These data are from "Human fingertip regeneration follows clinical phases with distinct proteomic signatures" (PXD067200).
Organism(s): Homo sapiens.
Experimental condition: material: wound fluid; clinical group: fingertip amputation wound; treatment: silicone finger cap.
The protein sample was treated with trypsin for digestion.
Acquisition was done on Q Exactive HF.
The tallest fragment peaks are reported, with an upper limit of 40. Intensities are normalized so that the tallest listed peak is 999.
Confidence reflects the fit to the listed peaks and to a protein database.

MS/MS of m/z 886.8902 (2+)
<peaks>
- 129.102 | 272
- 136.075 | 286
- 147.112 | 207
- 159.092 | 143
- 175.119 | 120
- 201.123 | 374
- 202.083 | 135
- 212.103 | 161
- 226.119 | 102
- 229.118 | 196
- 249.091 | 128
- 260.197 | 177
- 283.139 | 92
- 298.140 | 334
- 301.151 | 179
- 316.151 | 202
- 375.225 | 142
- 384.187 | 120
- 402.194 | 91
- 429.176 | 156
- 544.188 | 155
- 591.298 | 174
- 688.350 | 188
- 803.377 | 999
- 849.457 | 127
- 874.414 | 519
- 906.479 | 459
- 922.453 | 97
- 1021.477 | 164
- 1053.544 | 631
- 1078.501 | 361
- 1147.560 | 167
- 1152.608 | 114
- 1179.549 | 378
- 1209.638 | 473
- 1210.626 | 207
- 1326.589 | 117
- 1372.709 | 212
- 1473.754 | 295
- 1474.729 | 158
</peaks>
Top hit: DISMM[Oxidation]TGFAPDTDDLK (99%)
Formula: C74H117N17O29S2 | Calculated mass: 1771.7645 Da | Precursor mass error: +0.8 ppm | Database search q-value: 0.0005 | Protein match: Complement C3 (C3, P01024) | Cleavage: one end was not made by the enzyme
Ions assigned:
<peaks>
- 129.102 | 272 = y1-H2O
- 136.075 | 286 = none
- 147.112 | 207 = y1
- 159.092 | 143 = none
- 175.119 | 120 = none
- 201.123 | 374 = a2
- 202.083 | 135 = none
- 212.103 | 161 = none
- 226.119 | 102 = none
- 229.118 | 196 = b2
- 249.091 | 128 = internal M[Oxidation]T
- 260.197 | 177 = y2
- 283.139 | 92 = none
- 298.140 | 334 = b3-H2O
- 301.151 | 179 = none
- 316.151 | 202 = b3
- 375.225 | 142 = y3
- 384.187 | 120 = none
- 402.194 | 91 = none
- 429.176 | 156 = b4-H2O
- 544.188 | 155 = internal PDTDD
- 591.298 | 174 = y5
- 688.350 | 188 = none
- 803.377 | 999 = y7
- 849.457 | 127 = none
- 874.414 | 519 = y8
- 906.479 | 459 = none
- 922.453 | 97 = none
- 1021.477 | 164 = y9
- 1053.544 | 631 = none
- 1078.501 | 361 = y10
- 1147.560 | 167 = none
- 1152.608 | 114 = none
- 1179.549 | 378 = y11
- 1209.638 | 473 = none
- 1210.626 | 207 = none
- 1326.589 | 117 = y12
- 1372.709 | 212 = none
- 1473.754 | 295 = none
- 1474.729 | 158 = none
</peaks>